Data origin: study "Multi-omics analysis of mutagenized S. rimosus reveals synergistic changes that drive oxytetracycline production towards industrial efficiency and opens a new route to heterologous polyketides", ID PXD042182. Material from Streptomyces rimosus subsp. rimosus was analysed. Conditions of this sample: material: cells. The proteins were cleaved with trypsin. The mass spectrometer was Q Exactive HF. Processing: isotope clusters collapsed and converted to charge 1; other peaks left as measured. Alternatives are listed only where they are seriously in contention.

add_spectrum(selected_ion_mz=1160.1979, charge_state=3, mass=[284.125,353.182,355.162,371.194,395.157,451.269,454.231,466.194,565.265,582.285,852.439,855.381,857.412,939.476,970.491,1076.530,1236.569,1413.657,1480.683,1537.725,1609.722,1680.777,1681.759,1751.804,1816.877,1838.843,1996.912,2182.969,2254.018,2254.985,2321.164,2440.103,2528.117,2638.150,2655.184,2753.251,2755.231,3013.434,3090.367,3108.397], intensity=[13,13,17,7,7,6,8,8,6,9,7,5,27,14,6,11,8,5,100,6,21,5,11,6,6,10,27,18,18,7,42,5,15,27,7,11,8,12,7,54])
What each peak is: {"284.125": "internal PDA", "353.182": "b3-H2O", "355.162": "internal PDAA", "371.194": "b3", "451.269": "y3", "454.231": "internal LQPD", "565.265": "b5-H2O", "852.439": "y7", "939.476": "y8", "1076.530": "y9", "1236.569": "y10", "1480.683": "y12", "1609.722": "y13", "1680.777": "y14", "1751.804": "y15", "1838.843": "y16", "1996.912": "y18", "2182.969": "y19", "2254.018": "y20", "2440.103": "y22", "2638.150": "y24-NH3", "2655.184": "y24", "3090.367": "y29-H2O", "3108.397": "y29"}
Possible peptides:
#1 ELQPDAAVQSADAWGTSAAEPFC(+57.02)HSC(+57.02)GALYLR (prob. 99%)
Chemical formula: C150H224N42O50S2 | Mass error: +0.0 ppm | Share of listed intensity explained: 69% | Backbone bonds with an ion: 16 of 31 | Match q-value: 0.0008 | Precursor neutral mass: 3477.572 Da | Order not fixed by the main ion series: E1-Q3, P4-V8, Q9-S10, A11-D12, G15-T16, P21-F22, C26-L29, Y30-R32